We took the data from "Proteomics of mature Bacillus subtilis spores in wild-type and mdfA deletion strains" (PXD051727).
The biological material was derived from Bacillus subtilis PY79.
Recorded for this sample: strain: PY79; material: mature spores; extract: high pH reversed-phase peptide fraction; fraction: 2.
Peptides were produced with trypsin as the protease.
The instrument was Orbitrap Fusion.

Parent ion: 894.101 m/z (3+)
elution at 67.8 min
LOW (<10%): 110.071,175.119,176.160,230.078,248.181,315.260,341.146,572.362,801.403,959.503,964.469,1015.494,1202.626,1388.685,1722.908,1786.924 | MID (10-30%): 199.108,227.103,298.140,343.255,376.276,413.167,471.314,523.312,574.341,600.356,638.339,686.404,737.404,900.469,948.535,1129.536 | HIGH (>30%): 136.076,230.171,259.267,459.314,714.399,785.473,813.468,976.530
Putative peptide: [+229.1629]-LQENVYPEADVNDYYDM[+15.9949]K[+229.1629] (99%)
Formula: C113[13C]8H180N24[15N]2O40S
Calculated monoisotopic mass: 2679.2780 Da
Explained intensity: 85%
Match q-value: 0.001
Species: Bacillus subtilis
Observed mass: 2679.281 Da
Termini: one end was not made by the enzyme
Fragment annotation: b4 714.399, b5 813.468, b6 976.530, immonium Y 136.076, intact tag 230.171, a5 785.473, y2-64 459.314, internal-PEAD 413.167, y3-64 574.341, y1 376.276, y4-64 737.404, b3 600.356, internal-PE 227.103, b2 471.314, a6 948.535, y5-64 900.469, y7-64 1129.536, b1 343.255, internal-PEA 298.140, y3 638.339, y2 523.312, internal-PE-28 199.108, a4 686.404, y6-64 1015.494, y4 801.403, b10 1388.685, b8 1202.626, a3 572.362, b6-17 959.503, y5 964.469, internal-ND 230.078, a1 315.260